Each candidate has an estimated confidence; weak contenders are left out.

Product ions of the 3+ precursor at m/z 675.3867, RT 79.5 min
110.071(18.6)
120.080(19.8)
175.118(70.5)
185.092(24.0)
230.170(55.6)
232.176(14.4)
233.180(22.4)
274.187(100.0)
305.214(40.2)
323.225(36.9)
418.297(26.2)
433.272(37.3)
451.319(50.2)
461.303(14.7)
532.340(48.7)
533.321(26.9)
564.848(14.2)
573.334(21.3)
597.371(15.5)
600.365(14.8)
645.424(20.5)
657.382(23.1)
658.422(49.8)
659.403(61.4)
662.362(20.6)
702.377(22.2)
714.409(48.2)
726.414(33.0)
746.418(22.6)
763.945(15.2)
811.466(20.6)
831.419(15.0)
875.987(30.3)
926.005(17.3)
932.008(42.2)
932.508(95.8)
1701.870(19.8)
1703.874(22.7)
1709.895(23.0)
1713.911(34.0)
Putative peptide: (tmtpro)-LDEVK(tmtpro)EQ(deam)VAEVR
Probability correct: 0.99
Other candidates: none found
Formula: C76[13C]14H152N18[15N]4O29 | Calculated monoisotopic mass: 2023.1447 Da | Precursor error: -3.2 ppm | Explained intensity: 36% | Backbone bonds with an ion: 9 of 11 | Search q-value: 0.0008 | Protein: Apolipoprotein E (APOE, P02649) | Protein positions: 247-258 | Organism: Homo sapiens | Measured neutral mass: 2023.138 Da
Explained peaks:
175.118	y1+
274.187	y2+
573.334	y5+
702.377	y6+
831.419	y7+
746.418	y10++
418.297	b1+
533.321	b2+
662.362	b3+
597.371	b5++
726.414	b7++
811.466	b9++
875.987	b10++
305.214	cleaved tag

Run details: Source species: Homo sapiens. The proteins underwent trypsin digestion. These are HCD spectra acquired on Orbitrap Exploris 480.